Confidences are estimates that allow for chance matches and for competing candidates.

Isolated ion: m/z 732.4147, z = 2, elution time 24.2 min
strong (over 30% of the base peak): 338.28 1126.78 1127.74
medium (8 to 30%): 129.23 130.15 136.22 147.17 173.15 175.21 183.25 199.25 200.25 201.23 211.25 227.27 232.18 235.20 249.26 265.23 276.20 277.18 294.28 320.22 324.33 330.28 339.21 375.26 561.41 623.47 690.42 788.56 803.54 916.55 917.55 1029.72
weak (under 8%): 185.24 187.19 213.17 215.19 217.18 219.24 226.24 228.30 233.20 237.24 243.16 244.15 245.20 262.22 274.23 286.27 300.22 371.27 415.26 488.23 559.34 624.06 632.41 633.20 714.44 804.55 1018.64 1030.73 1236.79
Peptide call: TVHPIIIEGETVR (high)
Formula: C65H110N18O20
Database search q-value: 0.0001
From protein: Proteasome subunit beta (408353, A0A7M7R2D4)
Protein's organism: Apis mellifera
Observed mass: 1462.815 Da
Peak assignments: {"173.15": "a2", "175.21": "y1", "183.25": "b2-H2O", "201.23": "b2", "274.23": "y2", "320.22": "b3-H2O", "338.28": "b3", "375.26": "y3", "561.41": "y5", "623.47": "y11-H2O^2+", "632.41": "y11^2+", "690.42": "y6", "803.54": "y7", "804.55": "y7 isotope", "916.55": "y8", "917.55": "y8 isotope", "1029.72": "y9", "1030.73": "y9 isotope", "1126.78": "y10", "1127.74": "y10 isotope"}

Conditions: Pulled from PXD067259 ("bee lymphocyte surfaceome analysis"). Species of origin: Apis mellifera. Experimental condition: material: hemocytes; extract: cell-surface tryptic shaving peptides. The proteins were cleaved with trypsin. Which instrument and fragmentation? Orbitrap Exploris 240 and HCD. Fragments were measured at unit resolution, so match them within 0.5 m/z.